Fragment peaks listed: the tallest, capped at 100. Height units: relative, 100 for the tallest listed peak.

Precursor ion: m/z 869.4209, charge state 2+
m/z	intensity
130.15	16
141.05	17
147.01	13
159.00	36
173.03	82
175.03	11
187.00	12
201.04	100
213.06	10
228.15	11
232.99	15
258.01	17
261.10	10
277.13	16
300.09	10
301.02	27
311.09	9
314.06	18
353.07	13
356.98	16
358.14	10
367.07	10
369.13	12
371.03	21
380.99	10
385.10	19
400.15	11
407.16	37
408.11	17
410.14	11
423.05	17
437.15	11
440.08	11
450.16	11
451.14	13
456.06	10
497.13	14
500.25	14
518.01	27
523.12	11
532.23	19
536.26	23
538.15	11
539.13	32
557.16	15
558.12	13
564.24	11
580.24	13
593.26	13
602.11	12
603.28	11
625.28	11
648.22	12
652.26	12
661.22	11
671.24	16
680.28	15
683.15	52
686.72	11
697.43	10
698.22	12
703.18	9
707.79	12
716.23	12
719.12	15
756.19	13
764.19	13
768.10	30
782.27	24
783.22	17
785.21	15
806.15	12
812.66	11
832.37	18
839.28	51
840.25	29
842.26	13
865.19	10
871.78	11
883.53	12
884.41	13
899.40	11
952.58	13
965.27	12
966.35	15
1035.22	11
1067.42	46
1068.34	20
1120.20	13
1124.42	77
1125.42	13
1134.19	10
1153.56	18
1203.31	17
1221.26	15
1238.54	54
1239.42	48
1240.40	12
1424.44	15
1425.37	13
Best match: TVIWNGPMGVFEMEK, 99%
Formula: C79H120N18O22S2
Calculated monoisotopic mass: 1736.8266 Da
Intensity explained: 42%
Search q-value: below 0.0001
Source protein: Phosphoglycerate kinase (pgk, Q10Z46)
Neutral mass: 1736.827 Da
Order not fixed by the main ion series: T1-V2, P7-M8, M13-E14
Explained peaks: 147.01 = y1 | 159.00 = imm W | 173.03 = a2 | 201.04 = b2 | 314.06 = b3 | 407.16 = y3 | 500.25 = b4 | 536.26 = y4 | 671.24 = b6 | 683.15 = y5 | 782.27 = y6 | 839.28 = y7 | 840.25 = y7 isotope | 899.40 = b8 | 1067.42 = y9 | 1068.34 = y9 isotope | 1124.42 = y10 | 1125.42 = y10 isotope | 1238.54 = y11 | 1239.42 = y11 isotope | 1424.44 = y12 | 1425.37 = y12 isotope

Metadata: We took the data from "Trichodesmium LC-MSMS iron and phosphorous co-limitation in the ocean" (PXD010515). The origin of the sample is Trichodesmium erythraeum IMS101. Experimental condition: strain: IMS101. The proteins had been digested by trypsin. The instrument used was Orbitrap Fusion. Fragment masses are of low resolution, good to about 0.5 m/z.